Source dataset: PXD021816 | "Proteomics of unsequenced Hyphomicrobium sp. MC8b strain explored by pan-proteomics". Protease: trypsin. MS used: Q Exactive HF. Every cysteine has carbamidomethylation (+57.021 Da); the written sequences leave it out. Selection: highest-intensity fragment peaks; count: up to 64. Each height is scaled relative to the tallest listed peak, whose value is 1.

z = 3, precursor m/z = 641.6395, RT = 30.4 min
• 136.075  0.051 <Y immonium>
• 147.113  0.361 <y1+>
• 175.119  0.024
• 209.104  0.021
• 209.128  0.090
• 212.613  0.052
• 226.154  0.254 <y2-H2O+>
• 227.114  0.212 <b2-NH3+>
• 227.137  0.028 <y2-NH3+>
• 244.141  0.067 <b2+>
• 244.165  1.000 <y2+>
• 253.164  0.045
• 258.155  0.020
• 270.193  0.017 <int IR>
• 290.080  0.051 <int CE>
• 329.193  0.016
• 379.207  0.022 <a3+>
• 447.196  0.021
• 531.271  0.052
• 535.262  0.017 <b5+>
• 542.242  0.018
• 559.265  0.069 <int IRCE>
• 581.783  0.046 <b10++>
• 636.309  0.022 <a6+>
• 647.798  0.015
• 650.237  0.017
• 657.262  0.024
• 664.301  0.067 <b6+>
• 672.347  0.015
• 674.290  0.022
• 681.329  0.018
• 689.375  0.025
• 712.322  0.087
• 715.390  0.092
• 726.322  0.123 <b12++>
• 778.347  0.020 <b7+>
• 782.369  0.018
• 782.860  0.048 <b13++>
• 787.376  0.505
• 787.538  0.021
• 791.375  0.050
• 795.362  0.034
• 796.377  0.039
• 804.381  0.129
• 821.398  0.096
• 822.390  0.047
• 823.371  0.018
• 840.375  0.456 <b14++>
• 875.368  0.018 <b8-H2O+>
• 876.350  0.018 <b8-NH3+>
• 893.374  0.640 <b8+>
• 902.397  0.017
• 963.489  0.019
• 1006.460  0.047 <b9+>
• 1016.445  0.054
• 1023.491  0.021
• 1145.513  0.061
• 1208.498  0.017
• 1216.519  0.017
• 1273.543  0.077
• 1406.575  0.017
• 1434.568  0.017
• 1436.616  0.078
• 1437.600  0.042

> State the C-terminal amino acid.
K, lysine.

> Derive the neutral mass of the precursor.
The neutral mass is 1921.897 Da, from (m/z − 1.00728) × 3.

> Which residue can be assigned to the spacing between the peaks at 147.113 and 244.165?
The separation is 97.052, consistent with proline (P) at residue mass 97.053.

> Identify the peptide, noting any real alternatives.
SRYGAENDIRCEIDPK - 0.99